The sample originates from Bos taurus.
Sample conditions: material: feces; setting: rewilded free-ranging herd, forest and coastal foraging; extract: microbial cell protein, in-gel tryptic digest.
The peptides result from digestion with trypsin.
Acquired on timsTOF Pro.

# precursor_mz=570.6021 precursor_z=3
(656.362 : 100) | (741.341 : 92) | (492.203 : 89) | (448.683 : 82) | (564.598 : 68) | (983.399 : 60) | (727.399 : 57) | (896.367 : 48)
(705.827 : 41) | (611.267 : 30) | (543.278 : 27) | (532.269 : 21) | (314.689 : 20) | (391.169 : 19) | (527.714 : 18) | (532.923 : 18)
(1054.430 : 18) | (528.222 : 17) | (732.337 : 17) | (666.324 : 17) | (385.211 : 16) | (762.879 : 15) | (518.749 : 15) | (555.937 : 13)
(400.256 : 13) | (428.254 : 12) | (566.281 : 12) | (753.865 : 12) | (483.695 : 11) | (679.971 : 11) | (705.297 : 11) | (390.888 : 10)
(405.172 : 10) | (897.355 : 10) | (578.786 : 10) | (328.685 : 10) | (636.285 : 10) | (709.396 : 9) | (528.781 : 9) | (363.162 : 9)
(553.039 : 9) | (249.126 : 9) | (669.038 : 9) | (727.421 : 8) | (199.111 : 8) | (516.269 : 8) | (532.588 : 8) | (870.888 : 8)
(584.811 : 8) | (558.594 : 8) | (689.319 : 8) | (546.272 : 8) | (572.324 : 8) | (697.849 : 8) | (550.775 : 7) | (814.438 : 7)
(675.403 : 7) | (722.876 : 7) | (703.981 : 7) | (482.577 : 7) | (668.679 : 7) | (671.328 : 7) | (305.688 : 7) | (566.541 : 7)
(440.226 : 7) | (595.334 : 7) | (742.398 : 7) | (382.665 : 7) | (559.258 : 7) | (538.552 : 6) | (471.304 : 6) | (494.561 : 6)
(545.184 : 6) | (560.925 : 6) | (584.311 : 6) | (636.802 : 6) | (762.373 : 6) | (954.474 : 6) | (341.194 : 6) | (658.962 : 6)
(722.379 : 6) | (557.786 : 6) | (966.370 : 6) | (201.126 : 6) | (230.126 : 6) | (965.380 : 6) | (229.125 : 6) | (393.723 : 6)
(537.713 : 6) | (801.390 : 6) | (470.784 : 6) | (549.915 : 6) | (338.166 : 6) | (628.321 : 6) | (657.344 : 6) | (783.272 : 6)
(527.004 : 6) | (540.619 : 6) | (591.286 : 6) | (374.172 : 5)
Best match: DLAKDIASDT(-18.01)SGDYEK [uncertain, 45%]; DLAKDIASDTS(-18.01)GDYEK [outside chance, 30%]; DLAKDIASD(-18.01)TSGDYEK [outside chance, 15%]
Measured neutral mass: 1708.784 Da
Fragment ions under the best match: [(201.126, "a2"), (328.685, "b6²⁺"), (382.665, "y7-NH3²⁺"), (391.169, "y7²⁺"), (400.256, "a4"), (428.254, "b4"), (448.683, "y8²⁺"), (483.695, "y9-NH3²⁺"), (492.203, "y9²⁺"), (494.561, "y14³⁺"), (527.714, "y10²⁺"), (543.278, "b5"), (564.598, "parent-H2O³⁺"), (578.786, "b12²⁺"), (611.267, "y5"), (636.285, "b13²⁺"), (656.362, "b6"), (705.827, "y13²⁺"), (709.396, "b7-H2O"), (727.399, "b7"), (732.337, "y14-H2O²⁺"), (741.341, "y14²⁺"), (814.438, "b8"), (896.367, "y8"), (965.380, "y9-H2O"), (966.370, "y9-NH3"), (983.399, "y9"), (1054.430, "y10")]